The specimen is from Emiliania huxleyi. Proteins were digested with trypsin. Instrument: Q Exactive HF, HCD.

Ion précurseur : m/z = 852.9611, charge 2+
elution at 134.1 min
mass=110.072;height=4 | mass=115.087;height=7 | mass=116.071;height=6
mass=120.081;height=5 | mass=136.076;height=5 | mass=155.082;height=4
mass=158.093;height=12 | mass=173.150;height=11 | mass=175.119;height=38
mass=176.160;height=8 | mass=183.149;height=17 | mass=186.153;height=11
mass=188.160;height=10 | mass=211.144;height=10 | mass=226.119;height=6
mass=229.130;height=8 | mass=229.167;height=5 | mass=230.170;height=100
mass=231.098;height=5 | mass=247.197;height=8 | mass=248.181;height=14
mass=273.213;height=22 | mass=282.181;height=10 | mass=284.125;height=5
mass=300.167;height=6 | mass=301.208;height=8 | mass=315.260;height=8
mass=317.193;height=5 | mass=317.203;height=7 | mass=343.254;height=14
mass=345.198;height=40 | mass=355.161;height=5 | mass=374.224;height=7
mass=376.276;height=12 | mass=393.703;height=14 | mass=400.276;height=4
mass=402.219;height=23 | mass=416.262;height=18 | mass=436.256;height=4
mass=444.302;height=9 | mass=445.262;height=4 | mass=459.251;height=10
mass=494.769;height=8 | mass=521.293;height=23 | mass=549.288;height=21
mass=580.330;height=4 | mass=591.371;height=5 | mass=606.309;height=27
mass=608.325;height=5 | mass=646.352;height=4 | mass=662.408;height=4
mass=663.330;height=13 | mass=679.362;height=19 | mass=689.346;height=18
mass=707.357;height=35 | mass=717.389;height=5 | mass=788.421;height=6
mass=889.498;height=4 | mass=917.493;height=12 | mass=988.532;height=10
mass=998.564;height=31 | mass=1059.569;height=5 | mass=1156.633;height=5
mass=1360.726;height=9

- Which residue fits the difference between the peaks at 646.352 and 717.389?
  A difference of 71.037 is observed; it matches alanine (A), residue mass 71.037.

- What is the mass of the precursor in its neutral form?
  Mass (neutral) 1703.908 Da, computed as (m/z − 1.00728) × 2.

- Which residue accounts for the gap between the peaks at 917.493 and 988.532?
  The spacing of 71.039 matches alanine (A), whose residue mass is 71.037.

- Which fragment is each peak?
  175.119: y1
317.193: y3
416.262: y4
646.352: y6
717.389: y7
788.421: y8
998.564: y10
1156.633: y12
1360.726: y14
345.198: b1
402.219: b2
549.288: b3
606.309: b4
707.357: b5
917.493: b7
988.532: b8
1059.569: b9
158.093: y1-NH3
229.130: y2-NH3
300.167: y3-NH3
689.346: b5-H2O
317.203: a1
374.224: a2
521.293: a3
679.362: a5
889.498: a7
183.149: int(PI-CO)
211.144: int(PI)
231.098: int(TE)
282.181: int(PIA)
120.081: imm F
230.170: whole tag

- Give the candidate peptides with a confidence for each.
  (tmt)-DGFGTPIAATEVAAR
Conf.: 0.99

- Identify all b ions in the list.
  b1, b2, b3, b4, b5, b7, b8 and b9.

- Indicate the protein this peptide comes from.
  Guanylate-binding protein N-terminal domain-containing protein (EHUX00137_LOCUS37742, A0A7S3TFN0), residues 248 to 262.